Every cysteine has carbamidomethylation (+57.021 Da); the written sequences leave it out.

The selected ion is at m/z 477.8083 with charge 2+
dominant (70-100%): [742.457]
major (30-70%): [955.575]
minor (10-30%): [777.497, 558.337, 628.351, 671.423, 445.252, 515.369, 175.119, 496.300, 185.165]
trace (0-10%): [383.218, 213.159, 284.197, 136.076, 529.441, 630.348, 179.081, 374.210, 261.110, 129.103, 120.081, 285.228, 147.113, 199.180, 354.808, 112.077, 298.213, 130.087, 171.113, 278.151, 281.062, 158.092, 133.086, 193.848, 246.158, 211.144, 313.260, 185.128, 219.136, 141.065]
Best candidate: IVALLAAAGR
Match probability: 99%
Modifications: none; Elemental formula: C43H79N13O11; Cleavages seen: 6 of 9; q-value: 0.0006; Source protein: Uncharacterized protein (CHLRE_03g177350v5, A8IDT3); Residues: 103-112; Species: Chlamydomonas reinhardtii; Observed mass: 953.602 Da
Fragment ions:
158.09,y1-NH3
171.11,internal-VA
175.12,y1
185.13,internal-AL
185.17,a2
213.16,b2
284.20,b3
298.21,internal-ALL
374.21,y4
445.25,y5
558.34,y6
671.42,y7
742.46,y8

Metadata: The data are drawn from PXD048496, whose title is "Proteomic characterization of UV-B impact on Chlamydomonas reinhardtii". organism=Chlamydomonas reinhardtii. Sample details: material: cells, membrane-enriched pellet; treatment: control (UV-B blocked); time: 16 h; medium: High Salt Medium. Proteins were cut into peptides with trypsin. These spectra were measured on Q Exactive HF.